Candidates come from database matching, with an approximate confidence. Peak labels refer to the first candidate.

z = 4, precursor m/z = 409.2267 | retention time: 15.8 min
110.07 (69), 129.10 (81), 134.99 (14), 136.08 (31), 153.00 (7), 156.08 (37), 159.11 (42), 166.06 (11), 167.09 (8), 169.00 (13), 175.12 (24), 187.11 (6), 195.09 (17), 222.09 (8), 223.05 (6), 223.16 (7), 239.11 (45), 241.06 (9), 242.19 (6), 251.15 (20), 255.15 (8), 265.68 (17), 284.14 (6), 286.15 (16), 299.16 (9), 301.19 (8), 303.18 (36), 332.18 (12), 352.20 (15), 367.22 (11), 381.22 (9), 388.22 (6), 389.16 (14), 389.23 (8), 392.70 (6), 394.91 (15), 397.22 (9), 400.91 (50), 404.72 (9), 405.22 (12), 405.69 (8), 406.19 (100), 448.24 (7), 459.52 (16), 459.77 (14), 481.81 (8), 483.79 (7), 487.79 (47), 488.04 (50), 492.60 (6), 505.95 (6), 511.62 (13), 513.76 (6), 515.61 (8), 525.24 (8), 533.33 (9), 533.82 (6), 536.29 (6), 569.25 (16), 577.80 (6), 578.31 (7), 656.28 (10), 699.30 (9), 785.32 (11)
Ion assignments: 175.12 [y1], 303.18 [y2], 406.19 [y3], 569.25 [y4], 656.28 [y5], 513.76 [y8^2+], 577.80 [y9^2+], 511.62 [y12^3+], 239.11 [b2], 352.20 [b3], 533.33 [b9^2+], 286.15 [y2-NH3], 389.16 [y3-NH3], 404.72 [parent-H2O^4+], 110.07 [immonium H], 136.08 [immonium Y], 578.31 [y9^2+ isotope]
Candidates, best first:
#1 THLKKLKESYCQR (prob. 99%)
Formula: C71H120N22O20S
Precursor mass error: +0.4 ppm
Matched intensity: 38%
Bond coverage: 10 of 12
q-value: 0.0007
Source protein: Small ubiquitin-related modifier 1 (SUMO1, P63165)
Taxon: Homo sapiens
Precursor neutral mass: 1632.878 Da
Order taken from the database: L6-E8

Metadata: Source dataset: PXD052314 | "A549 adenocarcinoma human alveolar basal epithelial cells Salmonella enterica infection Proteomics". The study covers Escherichia coli and Homo sapiens. The sample: strain: A549; material: cells. No enzymatic digestion preceded the measurement of these peptides. Spectra from Orbitrap Exploris 480, fragmentation method HCD.